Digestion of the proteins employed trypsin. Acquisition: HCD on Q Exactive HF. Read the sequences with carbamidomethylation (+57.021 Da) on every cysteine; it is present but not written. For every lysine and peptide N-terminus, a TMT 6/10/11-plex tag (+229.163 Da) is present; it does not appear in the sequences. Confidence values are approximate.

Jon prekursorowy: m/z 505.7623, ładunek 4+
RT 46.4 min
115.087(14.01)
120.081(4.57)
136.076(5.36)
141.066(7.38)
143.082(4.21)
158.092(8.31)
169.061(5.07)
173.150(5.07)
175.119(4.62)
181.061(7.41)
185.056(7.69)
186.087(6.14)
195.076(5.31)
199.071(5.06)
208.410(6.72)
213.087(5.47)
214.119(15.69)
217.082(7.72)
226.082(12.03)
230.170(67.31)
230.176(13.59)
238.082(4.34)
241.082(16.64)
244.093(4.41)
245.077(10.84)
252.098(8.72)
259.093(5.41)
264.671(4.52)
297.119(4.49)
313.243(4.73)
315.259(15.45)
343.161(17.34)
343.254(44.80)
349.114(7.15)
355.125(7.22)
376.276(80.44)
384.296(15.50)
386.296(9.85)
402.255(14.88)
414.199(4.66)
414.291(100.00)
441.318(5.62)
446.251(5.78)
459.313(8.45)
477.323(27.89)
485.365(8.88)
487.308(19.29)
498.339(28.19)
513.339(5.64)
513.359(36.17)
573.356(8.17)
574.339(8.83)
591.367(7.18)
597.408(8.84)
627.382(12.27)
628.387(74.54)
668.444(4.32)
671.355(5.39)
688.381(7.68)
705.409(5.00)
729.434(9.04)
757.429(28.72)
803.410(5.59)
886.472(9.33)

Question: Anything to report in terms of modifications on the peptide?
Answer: The answer is no.

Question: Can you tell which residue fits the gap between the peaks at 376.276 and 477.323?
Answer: The difference is 101.047, which corresponds to threonine (T), residue mass 101.048.

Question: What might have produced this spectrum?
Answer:
* LAVDEEENADNNTK | near certain, 99%

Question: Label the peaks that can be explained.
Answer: 158.092 internal NA-CO; 186.087 internal NA; 217.082 internal DE-CO; 226.082 internal EN-H2O; 230.170 tag ion; 241.082 internal EE-H2O; 244.093 internal EN; 245.077 internal DE; 259.093 internal EE; 315.259 a1; 343.254 b1; 376.276 y1; 386.296 a2; 414.291 b2; 459.313 y2-H2O; 477.323 y2; 485.365 a3; 513.359 b3; 573.356 y3-H2O; 574.339 y3-NH3; 591.367 y3; 628.387 b4; 688.381 y4-NH3; 705.409 y4; 729.434 a5; 757.429 b5; 803.410 y5-NH3; 886.472 b6

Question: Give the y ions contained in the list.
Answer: y1, y2, y3 and y4.

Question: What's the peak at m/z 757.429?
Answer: The annotation at m/z 757.429 is b5, which stands for the first 5 residues (LAVDE), charge 1+.

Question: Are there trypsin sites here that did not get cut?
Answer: None.

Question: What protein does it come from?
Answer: Transferrin receptor protein 1 (TFRC, P02786), residues 40 to 53.